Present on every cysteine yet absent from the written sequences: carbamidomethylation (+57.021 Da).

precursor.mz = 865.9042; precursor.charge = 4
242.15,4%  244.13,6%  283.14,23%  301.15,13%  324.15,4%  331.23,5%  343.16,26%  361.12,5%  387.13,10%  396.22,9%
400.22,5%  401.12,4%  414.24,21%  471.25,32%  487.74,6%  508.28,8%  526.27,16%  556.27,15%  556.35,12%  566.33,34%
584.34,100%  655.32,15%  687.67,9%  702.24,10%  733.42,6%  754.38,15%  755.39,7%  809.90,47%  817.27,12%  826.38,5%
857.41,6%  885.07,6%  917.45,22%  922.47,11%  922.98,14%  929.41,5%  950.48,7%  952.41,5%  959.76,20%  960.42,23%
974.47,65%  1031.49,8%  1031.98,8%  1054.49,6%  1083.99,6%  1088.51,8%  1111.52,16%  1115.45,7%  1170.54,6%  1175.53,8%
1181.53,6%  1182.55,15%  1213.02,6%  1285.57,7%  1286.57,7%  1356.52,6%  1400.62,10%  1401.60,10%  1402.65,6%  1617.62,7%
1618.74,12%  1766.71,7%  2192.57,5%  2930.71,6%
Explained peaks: int(DK) (244.13), int(GDK) (301.15), int(PPE) (324.15), b4 (343.16), int(CEA) (361.12), int(PEC) (387.13), int(VGDK) (400.22), int(GDKL) (414.24), b5 (471.25), y8++ (487.74), int(PPEIA) (508.28), y4 (526.27), y9++ (556.27), a6 (556.35), b6-H2O (566.33), b6 (584.34), y5 (655.32), y18+++ (687.67), int(PECEAD) (702.24), y6 (754.38), y14++ (809.90), y7 (917.45), y16++ (922.47), y16++ M+1 (922.98), y25+++ (959.76), y8 (974.47), y19++ (1088.51), y9 (1111.52), b11 (1170.54), b22++ (1175.53), y21++ (1181.53), y10 (1182.55), b12 (1285.57), b12 M+1 (1286.57), b13 (1400.62), b15 (1617.62)
Candidate: AVGDKLPECEADDGCPKPPEIAHGYVEHS[Formyl]VR
Match confidence: good, 85%
Modified residues: formylation on S29; Molecular formula: C147H226N42O51S2; Matched intensity: 74%; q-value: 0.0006; Source protein: Haptoglobin (HP, P00738); Protein positions: 78-108; Order not shown by the fragments: A1-D4, P7-E10, G14-C15, P16-K17, P18-I21, H28-R31

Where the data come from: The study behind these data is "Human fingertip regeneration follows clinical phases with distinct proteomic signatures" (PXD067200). Sample: Homo sapiens. Sample details: material: wound fluid; clinical group: fingertip amputation wound; treatment: silicone finger cap. Peptides were generated by digestion with trypsin. MS/MS acquired on Q Exactive HF.